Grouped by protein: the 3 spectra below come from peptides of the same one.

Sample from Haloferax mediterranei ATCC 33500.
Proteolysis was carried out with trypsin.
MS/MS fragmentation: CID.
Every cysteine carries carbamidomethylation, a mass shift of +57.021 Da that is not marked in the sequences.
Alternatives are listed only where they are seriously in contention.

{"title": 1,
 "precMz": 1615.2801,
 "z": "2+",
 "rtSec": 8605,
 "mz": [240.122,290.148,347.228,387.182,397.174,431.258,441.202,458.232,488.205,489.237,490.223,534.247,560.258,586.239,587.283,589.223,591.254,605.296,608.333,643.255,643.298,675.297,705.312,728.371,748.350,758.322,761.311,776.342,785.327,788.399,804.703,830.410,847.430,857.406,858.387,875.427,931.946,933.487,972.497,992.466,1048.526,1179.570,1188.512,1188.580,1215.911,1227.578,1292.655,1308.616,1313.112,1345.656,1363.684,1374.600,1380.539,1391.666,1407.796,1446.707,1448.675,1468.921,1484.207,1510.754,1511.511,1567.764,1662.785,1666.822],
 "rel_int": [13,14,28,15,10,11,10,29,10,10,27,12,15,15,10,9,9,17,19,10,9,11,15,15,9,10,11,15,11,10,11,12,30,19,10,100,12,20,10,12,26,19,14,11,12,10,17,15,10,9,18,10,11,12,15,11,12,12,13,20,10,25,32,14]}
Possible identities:
1) AVTDAFGNVPSEFLDVGFALMDPVENFVTK (0.99)
Peak identities: y3 347.228 | b4 387.182 | b5 458.232 | b6-H2O 587.283 | b6 605.296 | y5 608.333 | b8 776.342 | a9 847.430 | b9-H2O 857.406 | b9-NH3 858.387 | b9 875.427 | y8 933.487 | b10 972.497 | y9 1048.526 | y10 1179.570 | y11 1292.655 | y12-H2O 1345.656 | y12 1363.684 | y13 1510.754 | y14 1567.764 | b16 1662.785 | y15 1666.822

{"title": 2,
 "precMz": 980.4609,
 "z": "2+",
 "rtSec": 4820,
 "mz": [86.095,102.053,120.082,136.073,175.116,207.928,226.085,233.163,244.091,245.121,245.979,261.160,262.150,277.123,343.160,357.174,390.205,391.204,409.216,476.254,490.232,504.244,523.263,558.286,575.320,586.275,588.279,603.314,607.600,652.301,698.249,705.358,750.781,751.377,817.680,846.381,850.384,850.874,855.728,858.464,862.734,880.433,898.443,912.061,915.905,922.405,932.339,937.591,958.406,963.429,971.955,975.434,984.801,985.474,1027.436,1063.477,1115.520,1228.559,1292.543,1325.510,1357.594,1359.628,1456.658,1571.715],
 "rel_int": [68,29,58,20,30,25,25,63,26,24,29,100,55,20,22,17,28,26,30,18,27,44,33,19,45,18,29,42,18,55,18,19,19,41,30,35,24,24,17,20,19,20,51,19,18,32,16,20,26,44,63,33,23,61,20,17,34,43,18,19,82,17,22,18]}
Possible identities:
1) LFENVENESFVENFSR (0.99)
Peak identities: imm L/I 86.095 | imm F 120.082 | y1 175.116 | a2 233.163 | int(EN) 244.091 | y2-NH3 245.121 | b2 261.160 | y2 262.150 | int(ENV) 343.160 | b3 390.205 | y3-H2O 391.204 | y3 409.216 | a4 476.254 | int(FENV) 490.232 | b4 504.244 | y4 523.263 | a5 575.320 | b5 603.314 | y5 652.301 | y6 751.377 | y14^2 850.384 | y7-H2O 880.433 | y7 898.443 | b8-NH3 958.406 | p-NH3^2 971.955 | b8 975.434 | y8 985.474 | y10 1228.559 | y11 1357.594 | y12 1456.658

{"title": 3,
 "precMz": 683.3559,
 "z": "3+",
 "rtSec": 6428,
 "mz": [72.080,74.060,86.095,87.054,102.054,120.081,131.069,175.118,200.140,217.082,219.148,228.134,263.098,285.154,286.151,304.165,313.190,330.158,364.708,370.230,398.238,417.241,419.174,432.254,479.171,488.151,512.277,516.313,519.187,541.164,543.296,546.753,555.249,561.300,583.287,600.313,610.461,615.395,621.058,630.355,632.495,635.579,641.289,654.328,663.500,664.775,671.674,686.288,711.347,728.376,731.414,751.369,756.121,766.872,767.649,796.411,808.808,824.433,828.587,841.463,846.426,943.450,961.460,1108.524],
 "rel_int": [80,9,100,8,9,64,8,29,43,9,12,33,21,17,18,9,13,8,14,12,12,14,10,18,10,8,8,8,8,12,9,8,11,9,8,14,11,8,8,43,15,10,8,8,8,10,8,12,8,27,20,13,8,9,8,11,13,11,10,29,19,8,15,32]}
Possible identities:
1) NLGLMAAGLVFDDTGGVLER (0.99)
Peak identities: imm V 72.080 | imm T 74.060 | imm L/I 86.095 | a1 87.054 | imm E 102.054 | imm F 120.081 | y1 175.118 | a2 200.140 | int(DT) 217.082 | b2 228.134 | b3 285.154 | y2-H2O 286.151 | y2 304.165 | b4 398.238 | y3 417.241 | y4 516.313 | b6-NH3 583.287 | b6 600.313 | y6 630.355 | b7-NH3 654.328 | b8-NH3 711.347 | b8 728.376 | y7 731.414 | b9-NH3 824.433 | b9 841.463 | y8 846.426 | y9-H2O 943.450 | y9 961.460 | y10 1108.524

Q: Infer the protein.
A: Poly(3-hydroxyalkanoate) polymerase subunit PhaC (phaC, I3R9Z4).

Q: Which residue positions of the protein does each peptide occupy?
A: NLGLMAAGLVFDDTGGVLER (169-188), AVTDAFGNVPSEFLDVGFALMDPVENFVTK (199-228), LFENVENESFVENFSR (232-247).

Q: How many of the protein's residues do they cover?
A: Residue count: 66 covered of 492 total (13%).